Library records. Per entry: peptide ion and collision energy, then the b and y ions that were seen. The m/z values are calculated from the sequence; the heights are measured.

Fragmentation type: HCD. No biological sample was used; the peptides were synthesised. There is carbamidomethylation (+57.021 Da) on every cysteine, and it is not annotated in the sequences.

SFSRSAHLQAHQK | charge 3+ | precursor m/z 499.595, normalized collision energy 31
147.113 26 y1+
235.108 7 b2+
275.171 22 y2+
362.709 22 y6++
387.188 100 b7++
412.230 20 y3+
431.238 8 y7++
443.730 28 b8++
478.241 5 b4+
483.267 29 y4+
507.759 48 b9++
510.273 4 y9++
543.278 46 b10++
565.273 4 b5+
611.326 47 y5+
611.807 73 b11++
631.839 38 y11++
636.310 54 b6+
675.837 42 b12++
705.373 8 y12++
724.410 47 y6+
773.369 72 b7+
886.453 14 b8+
1014.512 11 b9+
1085.549 31 b10+

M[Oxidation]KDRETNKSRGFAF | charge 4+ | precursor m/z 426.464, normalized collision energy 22
166.086 31 y1+
237.123 2 y2+
476.572 2 y12+++
489.577 12 b12+++
513.256 100 b13+++
519.271 4 y13+++

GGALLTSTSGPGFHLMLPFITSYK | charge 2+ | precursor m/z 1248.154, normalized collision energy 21
299.171 8 b4+
310.176 11 y2+
397.208 17 y3+
412.255 8 b5+
498.256 37 y4+
513.303 8 b6+
611.340 6 y5+
701.383 10 b8+
788.415 8 b9+
845.436 13 b10+
855.461 100 y7+
897.966 6 y16++
948.490 6 y17++
968.545 35 y8+
992.006 13 y18++
999.511 8 b12+
1042.530 17 y19++
1099.072 17 y20++
1099.586 37 y9+
1146.579 10 b13+
1175.101 8 b23++
1212.670 23 y10+
1219.643 12 y23++
1283.638 17 b14+
1349.729 19 y11+
1396.722 16 b15+
1527.762 24 b16+
1640.846 49 b17+
1650.871 18 y14+
1707.893 22 y15+
1998.052 10 b20+

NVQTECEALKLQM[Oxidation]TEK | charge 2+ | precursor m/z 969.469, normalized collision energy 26
214.119 29 b2+
276.155 6 y2+
342.177 36 b3+
377.203 7 y3+
443.225 14 b4+
524.238 7 y4+
652.297 30 y5+
765.381 35 y6+
798.884 31 y13++
862.913 100 y14++
893.476 47 y7+
896.416 11 b15++
912.448 31 y15++
932.378 20 b8+
1006.560 28 y8+
1045.462 11 b9+
1077.597 22 y9+
1206.640 8 y10+
1286.641 20 b11+
1366.671 30 y11+
1495.713 7 y12+
1596.761 10 y13+

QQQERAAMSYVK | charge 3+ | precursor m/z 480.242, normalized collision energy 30
147.113 82 y1+
246.181 31 y2+
257.124 8 b2+
314.162 5 y5++
409.245 14 y3+
463.250 37 y8++
496.277 47 y4+
515.740 7 b9++
527.771 67 y9++
591.800 100 y10++
627.317 50 y5+
646.806 10 b11++
655.830 25 y11++
698.354 17 y6+
769.391 7 y7+
1030.474 2 b9+
1193.537 2 b10+

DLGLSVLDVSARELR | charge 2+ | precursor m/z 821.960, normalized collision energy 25
175.119 8 y1+
229.118 2 b2+
286.140 4 b3+
288.203 32 y2+
399.224 4 b4+
415.746 22 y7++
486.256 2 b5+
529.801 1 y9++
585.324 4 b6+
622.852 2 y11++
678.362 2 b13++
698.408 3 b7+
707.904 7 y13++
764.446 100 y14++
813.435 54 b8+
830.484 31 y7+
912.504 1 b9+
945.511 2 y8+
1058.595 1 y9+
1226.674 1 b12+
1355.717 24 b13+
1468.801 5 b14+